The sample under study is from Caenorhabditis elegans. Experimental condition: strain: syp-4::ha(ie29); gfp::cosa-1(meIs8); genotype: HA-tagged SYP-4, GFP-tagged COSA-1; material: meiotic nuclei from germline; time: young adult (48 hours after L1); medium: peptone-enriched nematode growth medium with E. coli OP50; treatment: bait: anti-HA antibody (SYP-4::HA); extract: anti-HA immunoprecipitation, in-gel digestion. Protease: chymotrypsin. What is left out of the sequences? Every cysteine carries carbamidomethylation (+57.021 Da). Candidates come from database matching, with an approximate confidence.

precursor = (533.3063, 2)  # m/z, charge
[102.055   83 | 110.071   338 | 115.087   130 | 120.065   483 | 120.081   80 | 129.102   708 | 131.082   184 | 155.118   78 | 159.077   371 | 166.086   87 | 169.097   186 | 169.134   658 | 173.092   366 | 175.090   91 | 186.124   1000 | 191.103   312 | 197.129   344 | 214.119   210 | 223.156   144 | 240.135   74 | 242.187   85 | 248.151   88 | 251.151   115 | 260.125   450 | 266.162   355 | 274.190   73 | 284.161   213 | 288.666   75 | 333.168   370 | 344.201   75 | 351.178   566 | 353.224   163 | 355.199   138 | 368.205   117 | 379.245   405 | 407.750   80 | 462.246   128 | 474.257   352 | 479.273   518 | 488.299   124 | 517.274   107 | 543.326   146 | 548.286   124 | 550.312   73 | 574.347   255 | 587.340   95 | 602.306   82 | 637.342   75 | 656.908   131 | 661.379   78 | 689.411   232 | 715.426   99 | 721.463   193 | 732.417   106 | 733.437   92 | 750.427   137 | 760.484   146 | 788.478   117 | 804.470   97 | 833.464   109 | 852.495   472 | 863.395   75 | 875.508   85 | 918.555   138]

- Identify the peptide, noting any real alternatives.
  1. NVHKIPVSAT (almost certain, 99%)

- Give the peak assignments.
  - 102.055: y1-H2O
- 110.071: imm. H
- 120.065: y1
- 131.082: int. SA-CO
- 159.077: int. SA
- 169.134: int. PV-CO
- 173.092: y2-H2O
- 186.124: a2
- 191.103: y2
- 197.129: int. PV
- 214.119: b2
- 242.187: int. KI
- 260.125: y3-H2O
- 266.162: int. HK
- 284.161: int. PVS
- 333.168: b3-H2O
- 351.178: b3
- 355.199: int. PVSA
- 379.245: int. HKI
- 462.246: b4-NH3
- 474.257: y5
- 479.273: b4
- 574.347: b5-H2O
- 587.340: y6
- 689.411: b6
- 760.484: a7
- 788.478: b7
- 852.495: y8
- 875.508: b8